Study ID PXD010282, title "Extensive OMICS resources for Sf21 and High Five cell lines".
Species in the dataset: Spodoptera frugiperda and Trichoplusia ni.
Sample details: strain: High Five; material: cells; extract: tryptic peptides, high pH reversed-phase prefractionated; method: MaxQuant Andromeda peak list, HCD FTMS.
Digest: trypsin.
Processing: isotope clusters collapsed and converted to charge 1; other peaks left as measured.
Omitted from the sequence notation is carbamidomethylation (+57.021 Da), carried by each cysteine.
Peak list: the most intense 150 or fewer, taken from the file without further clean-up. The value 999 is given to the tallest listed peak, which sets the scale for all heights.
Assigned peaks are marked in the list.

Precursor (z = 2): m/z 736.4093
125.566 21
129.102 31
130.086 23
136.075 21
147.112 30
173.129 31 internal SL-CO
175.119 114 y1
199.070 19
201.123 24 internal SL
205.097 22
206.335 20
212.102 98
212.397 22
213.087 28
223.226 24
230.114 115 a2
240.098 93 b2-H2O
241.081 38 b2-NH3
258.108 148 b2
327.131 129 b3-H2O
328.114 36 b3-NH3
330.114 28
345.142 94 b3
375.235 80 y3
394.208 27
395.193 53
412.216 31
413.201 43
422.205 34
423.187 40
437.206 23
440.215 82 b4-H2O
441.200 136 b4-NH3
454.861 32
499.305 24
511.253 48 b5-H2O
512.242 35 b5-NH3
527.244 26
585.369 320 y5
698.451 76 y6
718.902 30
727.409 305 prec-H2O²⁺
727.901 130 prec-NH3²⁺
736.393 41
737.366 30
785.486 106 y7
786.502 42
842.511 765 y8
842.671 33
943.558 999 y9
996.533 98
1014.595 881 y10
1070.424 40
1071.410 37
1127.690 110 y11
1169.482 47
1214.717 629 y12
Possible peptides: {"QESLATGSLPITVR": "99%"}
PTMs: none; Molecular formula: C63H110N18O22; Precursor error: -0.1 ppm; Bonds covered: 10 of 13; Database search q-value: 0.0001; Neutral mass: 1470.804 Da; Order not fixed by the main ion series: Q1-E2, P10-I11, T12-V13